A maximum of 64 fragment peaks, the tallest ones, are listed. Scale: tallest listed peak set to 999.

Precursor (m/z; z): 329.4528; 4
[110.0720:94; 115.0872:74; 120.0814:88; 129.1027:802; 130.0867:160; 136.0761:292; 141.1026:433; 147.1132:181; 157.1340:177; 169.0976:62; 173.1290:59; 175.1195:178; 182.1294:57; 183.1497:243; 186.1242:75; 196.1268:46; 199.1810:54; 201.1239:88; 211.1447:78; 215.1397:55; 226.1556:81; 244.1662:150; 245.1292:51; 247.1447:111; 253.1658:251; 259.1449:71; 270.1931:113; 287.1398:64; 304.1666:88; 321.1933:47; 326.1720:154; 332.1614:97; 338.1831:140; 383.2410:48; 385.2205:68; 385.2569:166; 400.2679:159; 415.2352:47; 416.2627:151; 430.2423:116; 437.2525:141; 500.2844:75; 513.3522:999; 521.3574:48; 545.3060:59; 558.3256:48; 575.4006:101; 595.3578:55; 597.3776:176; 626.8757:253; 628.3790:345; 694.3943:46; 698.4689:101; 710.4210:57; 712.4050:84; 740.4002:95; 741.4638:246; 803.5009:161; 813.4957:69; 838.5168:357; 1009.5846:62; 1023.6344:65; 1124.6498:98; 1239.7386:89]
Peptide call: (cam)-KYKPLDLRPK
Confidence in the match: moderate
Runners-up: K(cam)YKPLDLRPK (very low)
Precursor neutral mass: 1313.782 Da
Annotated peaks, assuming the first: y1 147.1132, y2 244.1662, y3 400.2679, y4 513.3522, y5 628.3790, y6 741.4638, y7 838.5168, b1 186.1242, y1-H2O 129.1027, y1-NH3 130.0867, y2-H2O 226.1556, y3-NH3 383.2410, b2-NH3 332.1614, a2 321.1933, int. PLD 326.1720, int. DLR 385.2205, int. PLDLR 595.3578, Y immonium 136.0761

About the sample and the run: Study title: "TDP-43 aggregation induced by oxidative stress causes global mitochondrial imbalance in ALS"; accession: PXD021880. The sample was sourced from Mus musculus. Protease: trypsin. MS/MS acquired on Q Exactive HF. Fragments with a clear isotope pattern were recalculated as singly charged ions.